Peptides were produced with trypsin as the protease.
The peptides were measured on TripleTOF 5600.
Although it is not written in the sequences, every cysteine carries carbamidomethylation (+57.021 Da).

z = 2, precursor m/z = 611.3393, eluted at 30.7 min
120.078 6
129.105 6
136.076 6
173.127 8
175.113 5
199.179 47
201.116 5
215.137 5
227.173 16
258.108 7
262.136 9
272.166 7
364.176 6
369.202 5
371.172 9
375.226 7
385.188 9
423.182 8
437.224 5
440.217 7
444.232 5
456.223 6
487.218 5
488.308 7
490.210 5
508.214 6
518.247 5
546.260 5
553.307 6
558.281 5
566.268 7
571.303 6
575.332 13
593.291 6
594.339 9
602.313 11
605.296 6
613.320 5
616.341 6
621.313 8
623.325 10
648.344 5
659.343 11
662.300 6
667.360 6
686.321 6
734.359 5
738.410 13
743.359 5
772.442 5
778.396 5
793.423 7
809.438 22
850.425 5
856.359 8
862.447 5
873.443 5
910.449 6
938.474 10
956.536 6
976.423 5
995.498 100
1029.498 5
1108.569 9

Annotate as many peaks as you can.
y(2) = 262.136 | y(3) = 375.226 | y(4) = 488.308 | y(5) = 575.332 | y(6) = 738.410 | y(7) = 809.438 | y(8) = 938.474 | y(9) = 995.498 | y(10) = 1108.569 | b(2) = 227.173 | b(7) = 734.359 | a(2) = 199.179 | internal GEA = 258.108 | imm. Y = 136.076

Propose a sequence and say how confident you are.
LIGEAYSIIDK - very high

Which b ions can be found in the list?
b2 and b7.